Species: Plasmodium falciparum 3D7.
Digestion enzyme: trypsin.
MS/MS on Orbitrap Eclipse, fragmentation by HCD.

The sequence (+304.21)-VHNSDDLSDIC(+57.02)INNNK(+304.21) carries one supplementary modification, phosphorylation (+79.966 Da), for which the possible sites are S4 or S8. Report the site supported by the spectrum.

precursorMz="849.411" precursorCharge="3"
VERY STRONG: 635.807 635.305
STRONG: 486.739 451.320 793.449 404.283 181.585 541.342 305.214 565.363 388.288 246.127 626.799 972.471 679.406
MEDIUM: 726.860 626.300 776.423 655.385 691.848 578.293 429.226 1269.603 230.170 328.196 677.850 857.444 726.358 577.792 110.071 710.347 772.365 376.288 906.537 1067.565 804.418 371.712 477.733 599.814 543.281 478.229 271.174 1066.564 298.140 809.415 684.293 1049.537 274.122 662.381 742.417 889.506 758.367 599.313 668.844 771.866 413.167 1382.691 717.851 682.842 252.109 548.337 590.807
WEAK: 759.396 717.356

The modification is on S8: (+304.21)-VHNSDDLS(+79.97)DIC(+57.02)INNNK(+304.21). The fragment evidence, b5^2 at 429.226, b6^2 at 486.739 and b6 at 972.471, agrees with S8 but not with S4.

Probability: 99%
Matched peaks:
  110.07 immonium H
  246.13 int. IC(+57.02)-CO
  252.11 int. HN
  271.17 b2^2
  274.12 int. IC(+57.02)
  305.21 cleaved tag
  328.20 b3^2
  371.71 b4^2
  376.29 a1
  404.28 b1
  429.23 b5^2
  451.32 y1
  477.73 b6-H2O^2
  478.23 b6-NH3^2
  486.74 b6^2
  541.34 b2
  543.28 b7^2
  548.34 y2-NH3
  565.36 y2
  577.79 b8-H3PO4^2
  578.29 b8-H3PO4^2 iso1
  635.31 b9-H3PO4^2
  635.81 b9-H3PO4^2 iso1
  655.39 b3
  662.38 y3-NH3
  679.41 y3
  684.29 b9^2
  691.85 b10-H3PO4^2
  742.42 b4
  771.87 b11-H3PO4^2
  776.42 y4-NH3
  793.45 y4
  857.44 b5
  889.51 y5-NH3
  906.54 y5
  972.47 b6
  1049.54 y6-NH3
  1066.56 y6
  1067.57 y6 iso1
  1269.60 b9-H3PO4
  1382.69 b10-H3PO4